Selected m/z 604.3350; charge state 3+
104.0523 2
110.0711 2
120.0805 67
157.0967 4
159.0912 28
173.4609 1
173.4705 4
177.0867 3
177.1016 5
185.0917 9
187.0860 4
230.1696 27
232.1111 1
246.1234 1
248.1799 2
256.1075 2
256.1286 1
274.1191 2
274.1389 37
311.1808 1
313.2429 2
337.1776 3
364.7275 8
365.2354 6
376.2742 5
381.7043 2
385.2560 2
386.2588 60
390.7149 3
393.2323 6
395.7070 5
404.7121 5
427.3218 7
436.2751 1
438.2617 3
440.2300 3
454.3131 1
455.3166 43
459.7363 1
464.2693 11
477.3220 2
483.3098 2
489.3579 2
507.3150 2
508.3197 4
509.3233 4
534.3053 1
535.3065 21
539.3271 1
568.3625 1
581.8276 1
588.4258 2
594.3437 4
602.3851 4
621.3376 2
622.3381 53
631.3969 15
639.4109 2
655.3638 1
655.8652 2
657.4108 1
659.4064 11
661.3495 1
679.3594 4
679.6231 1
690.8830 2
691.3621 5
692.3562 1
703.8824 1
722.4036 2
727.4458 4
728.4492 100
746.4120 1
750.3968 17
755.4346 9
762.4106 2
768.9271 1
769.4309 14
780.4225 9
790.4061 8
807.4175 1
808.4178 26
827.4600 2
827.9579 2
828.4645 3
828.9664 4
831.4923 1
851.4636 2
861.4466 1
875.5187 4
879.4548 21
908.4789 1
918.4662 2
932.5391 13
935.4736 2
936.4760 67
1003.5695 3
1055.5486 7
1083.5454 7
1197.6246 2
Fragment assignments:
177.0867 → y(2) +SA
274.1389 → y(3) +P
631.3969 → y(4) +K[+229.1629]
728.4492 → y(5) +P
364.7275 → y(5)++
875.5187 → y(6) +F
438.2617 → y(6)++
932.5391 → y(7) +G
1003.5695 → y(8) +A
393.2323 → b(1) +[+229.1629]-Y
464.2693 → b(2) +A
535.3065 → b(3) +A
622.3381 → b(4) +S
808.4178 → b(5) +W
879.4548 → b(6) +A
936.4760 → b(7) +G
1083.5454 → b(8) +F
769.4309 → b(10)++ +PK[+229.1629]
256.1286 → y(3)-H2O
790.4061 → b(5)-H2O
861.4466 → b(6)-H2O
918.4662 → b(7)-H2O
365.2354 → a(1)
436.2751 → a(2)
507.3150 → a(3)
594.3437 → a(4)
780.4225 → a(5)
851.4636 → a(6)
908.4789 → a(7)
1055.5486 → a(8)
157.0967 → int PS-CO
185.0917 → int PS
246.1234 → int SW-CO
256.1075 → int SW-H2O
274.1191 → int SW
427.3218 → int PK[+229.1629]-CO
455.3166 → int PK[+229.1629]
602.3851 → int FPK[+229.1629]
659.4064 → int GFPK[+229.1629]
120.0805 → imm(F)
159.0912 → imm(W)
230.1696 → cleaved tag
Ranked matches:
  [+229.1629]-YAASWAGFPK[+229.1629]PSA - 99%
Modified residues: a TMT 6/10/11-plex tag on the N-terminus and a TMT 6/10/11-plex tag on K10 | Chemical formula: C81[13C]8H129N17[15N]2O21 | Calculated monoisotopic mass: 1809.9820 Da | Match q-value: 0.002 | From protein: Peptide hydrolase (CTHT_0000910, G0RYX4) | Residues: 460-472 | Cleavage: one end was not made by the enzyme | Residues whose order the peaks leave open: S12-A13

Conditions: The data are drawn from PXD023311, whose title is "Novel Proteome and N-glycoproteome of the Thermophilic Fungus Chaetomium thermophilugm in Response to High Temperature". Derived from Thermochaetoides thermophila. Sample conditions: strain: CGMCC 3.17990; material: mycelium; medium: CCM medium; time: 3 days growth; temperature: 30, 50 and 55 °C mixed in one TMT set; fraction: 10. The digest was prepared with trypsin. Mass spectrometer: Q Exactive Plus. Fragmentation method: HCD.